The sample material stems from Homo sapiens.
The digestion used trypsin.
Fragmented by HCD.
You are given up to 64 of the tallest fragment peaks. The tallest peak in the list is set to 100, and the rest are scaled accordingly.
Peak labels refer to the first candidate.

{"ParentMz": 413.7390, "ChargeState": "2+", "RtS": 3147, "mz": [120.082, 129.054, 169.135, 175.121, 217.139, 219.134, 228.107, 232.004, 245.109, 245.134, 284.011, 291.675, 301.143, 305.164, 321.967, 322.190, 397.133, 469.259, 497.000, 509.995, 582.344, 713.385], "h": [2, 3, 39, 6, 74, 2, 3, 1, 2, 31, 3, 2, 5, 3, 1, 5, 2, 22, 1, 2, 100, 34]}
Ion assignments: 175.121: y1, 322.190: y2, 469.259: y3, 582.344: y4, 291.675: y4 2+, 713.385: y5, 245.134: b2, 305.164: y2-NH3, 217.139: a2, 120.082: immonium F
Rank 1: IMLFFR
Match confidence: almost certain, 99%
Other contenders: none in contention
Precursor mass error: +7.7 ppm; Explained intensity: 81%; Bond coverage: 5 of 5; Neutral mass: 825.463 Da